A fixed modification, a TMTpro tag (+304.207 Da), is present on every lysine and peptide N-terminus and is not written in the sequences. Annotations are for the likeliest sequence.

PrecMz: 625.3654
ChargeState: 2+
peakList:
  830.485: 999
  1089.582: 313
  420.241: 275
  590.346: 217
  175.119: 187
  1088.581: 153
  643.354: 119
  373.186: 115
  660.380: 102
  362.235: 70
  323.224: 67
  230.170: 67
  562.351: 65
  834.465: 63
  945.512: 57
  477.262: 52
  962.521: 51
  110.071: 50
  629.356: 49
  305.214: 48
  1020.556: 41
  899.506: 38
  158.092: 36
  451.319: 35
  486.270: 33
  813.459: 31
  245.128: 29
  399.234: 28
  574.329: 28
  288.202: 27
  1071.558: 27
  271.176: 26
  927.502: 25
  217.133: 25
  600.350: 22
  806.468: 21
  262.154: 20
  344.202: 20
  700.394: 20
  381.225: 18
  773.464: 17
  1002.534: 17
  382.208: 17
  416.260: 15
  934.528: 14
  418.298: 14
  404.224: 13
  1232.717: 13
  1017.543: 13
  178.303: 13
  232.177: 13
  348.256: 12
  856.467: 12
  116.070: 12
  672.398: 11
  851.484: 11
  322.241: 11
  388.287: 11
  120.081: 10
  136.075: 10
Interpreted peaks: y1+ +R 175.12 | y2+ +L 288.20 | y3+ +Q 416.26 | y5+ +PF 660.38 | y6+ +I 773.46 | y7+ +G 830.49 | b1+ +N(deam) 420.24 | b2+ +G 477.26 | b3+ +I 590.35 | b5+ +PF 834.47 | b6+ +Q 962.52 | y1-NH3+ 158.09 | y2-NH3+ 271.18 | y3-NH3+ 399.23 | y5-NH3+ 643.35 | y7-NH3+ 813.46 | a3+ 562.35 | a5+ 806.47 | a6+ 934.53 | internal PF-CO 217.13 | internal PF 245.13 | internal PFQ 373.19 | internal IPFQ 486.27 | immonium F 120.08 | intact tag 305.21
Best hit: N(deam)GIPFQLR (very high)
PTMs: deamidation on N1; Molecular formula: C51[13C]7H93N13[15N]2O15; Calculated mass: 1248.7151 Da; Precursor mass error: +0.9 ppm

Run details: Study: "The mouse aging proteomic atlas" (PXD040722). The sample is from Mus musculus. Recorded for this sample: strain: C57BL/6J; genotype: wild type; mixed in run: ages 6, 15, 24 and 30 months. The digesting enzyme was trypsin. Instrument: Orbitrap Fusion Lumos.